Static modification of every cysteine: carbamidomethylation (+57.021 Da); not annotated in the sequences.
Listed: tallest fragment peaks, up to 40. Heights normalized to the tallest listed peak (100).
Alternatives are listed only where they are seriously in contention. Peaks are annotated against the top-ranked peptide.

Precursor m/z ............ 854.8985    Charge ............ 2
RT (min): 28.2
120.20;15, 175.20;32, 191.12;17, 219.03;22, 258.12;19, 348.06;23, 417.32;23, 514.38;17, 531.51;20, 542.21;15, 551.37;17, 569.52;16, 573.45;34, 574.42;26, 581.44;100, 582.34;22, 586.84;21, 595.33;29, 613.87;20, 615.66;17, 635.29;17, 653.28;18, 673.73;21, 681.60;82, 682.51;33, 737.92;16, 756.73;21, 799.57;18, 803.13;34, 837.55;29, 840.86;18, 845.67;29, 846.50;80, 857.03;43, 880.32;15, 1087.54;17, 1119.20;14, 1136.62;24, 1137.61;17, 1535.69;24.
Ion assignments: 581.44 = y12^2+ | 681.60 = y14^2+ | 573.45 = y4 | 175.20 = y1 | 1136.62 = b13 | 417.32 = y3 | 348.06 = b3 | 219.03 = b2 | 799.57 = y7-NH3 | 1087.54 = y11-NH3 | 1137.61 = b13 isotope | 191.12 = a2 | 120.20 = immonium F
Rank 1: AFEAEGGGSSGADRLER
Confidence in the match: probable, 90%
Modified residues: none
Molecular formula: C69H109N23O28
Calculated monoisotopic mass: 1707.7812 Da
Precursor error: +0.7 ppm
Share of listed intensity explained: 39%
Stretches of unproven order: A1-F2, A4-E5, G6-D13, L15-E16

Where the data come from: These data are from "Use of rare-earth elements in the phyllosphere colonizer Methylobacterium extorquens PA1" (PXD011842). The sample originates from Methylorubrum extorquens PA1. Conditions of this sample: strain: PA1; material: bacterial cells. For digestion, trypsin was used. Tandem mass spectra were obtained on Orbitrap Fusion by means of HCD fragmentation. Fragment m/z values are accurate only to about 0.5.